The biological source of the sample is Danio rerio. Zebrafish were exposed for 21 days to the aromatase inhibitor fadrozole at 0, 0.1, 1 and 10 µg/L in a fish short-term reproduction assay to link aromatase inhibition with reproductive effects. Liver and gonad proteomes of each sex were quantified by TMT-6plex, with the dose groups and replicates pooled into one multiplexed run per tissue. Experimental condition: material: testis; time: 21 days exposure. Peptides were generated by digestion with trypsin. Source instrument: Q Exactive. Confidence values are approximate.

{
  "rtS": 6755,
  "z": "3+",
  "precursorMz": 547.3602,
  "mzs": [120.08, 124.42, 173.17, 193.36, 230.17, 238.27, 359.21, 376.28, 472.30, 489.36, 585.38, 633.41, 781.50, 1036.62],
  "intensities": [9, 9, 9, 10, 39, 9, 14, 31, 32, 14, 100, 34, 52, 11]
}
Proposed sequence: (+229.16)-ELLPVLISGIK(+229.16), 99%
PTMs: a TMT 6/10/11-plex tag on the N-terminus and a TMT 6/10/11-plex tag on K11
Elemental formula: C72[13C]8H140N14[15N]2O19
Monoisotopic mass: 1639.0690 Da
Cleavages seen: 7 of 10
Species: Danio rerio
Neutral mass: 1639.059 Da
Order taken from the database: P4-V5, S8-G9
Fragment assignments: 230.17 (intact tag); 359.21 (b1); 376.28 (y1); 472.30 (b2); 489.36 (y2); 585.38 (b3); 633.41 (y4); 781.50 (b5)